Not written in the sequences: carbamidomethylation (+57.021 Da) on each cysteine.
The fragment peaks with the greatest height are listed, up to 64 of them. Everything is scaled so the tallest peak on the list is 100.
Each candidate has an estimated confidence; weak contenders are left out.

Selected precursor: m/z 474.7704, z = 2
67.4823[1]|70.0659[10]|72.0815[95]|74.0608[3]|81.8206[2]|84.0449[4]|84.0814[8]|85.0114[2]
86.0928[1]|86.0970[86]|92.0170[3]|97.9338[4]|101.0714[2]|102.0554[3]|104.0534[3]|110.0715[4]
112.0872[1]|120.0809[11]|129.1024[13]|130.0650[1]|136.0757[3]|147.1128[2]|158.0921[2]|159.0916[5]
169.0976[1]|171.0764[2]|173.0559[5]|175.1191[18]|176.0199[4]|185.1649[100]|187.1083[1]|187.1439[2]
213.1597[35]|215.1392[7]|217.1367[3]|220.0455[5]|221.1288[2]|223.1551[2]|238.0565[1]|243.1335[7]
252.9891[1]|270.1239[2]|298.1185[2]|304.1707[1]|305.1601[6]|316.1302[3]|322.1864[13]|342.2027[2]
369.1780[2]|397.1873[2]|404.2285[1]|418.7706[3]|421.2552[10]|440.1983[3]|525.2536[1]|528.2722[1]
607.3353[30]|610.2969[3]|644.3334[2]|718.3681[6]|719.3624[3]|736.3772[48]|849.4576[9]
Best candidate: VLEWVFR, near certain
Modified residues: none; Molecular formula: C47H69N11O10; Calculated monoisotopic mass: 947.5229 Da; Error: +3.5 ppm; Bond coverage: 6 of 6; From protein: phosphoenolpyruvate carboxykinase (GTP) (NEMVEDRAFT_v1g166166, A7S416); Protein's organism: Nematostella vectensis; Measured neutral mass: 947.526 Da
Assignments:
* 72.0815 = immonium V
* 84.0449 = immonium E-H2O
* 86.0970 = immonium L/I
* 102.0554 = immonium E
* 112.0872 = immonium R-NH3
* 120.0809 = immonium F
* 158.0921 = y1-NH3
* 159.0916 = immonium W
* 175.1191 = y1
* 185.1649 = a2
* 213.1597 = b2
* 215.1392 = int. LE-CO
* 243.1335 = int. LE
* 298.1185 = int. EW-H2O
* 304.1707 = y4^2+
* 305.1601 = y2-NH3
* 316.1302 = int. EW
* 322.1864 = y2
* 342.2027 = b3
* 404.2285 = y3-NH3
* 421.2552 = y3
* 607.3353 = y4
* 718.3681 = y5-H2O
* 736.3772 = y5
* 849.4576 = y6

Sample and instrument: Source organism: Nematostella vectensis. Enzyme: trypsin. Peptides were fragmented with HCD and the spectra were recorded on Q Exactive.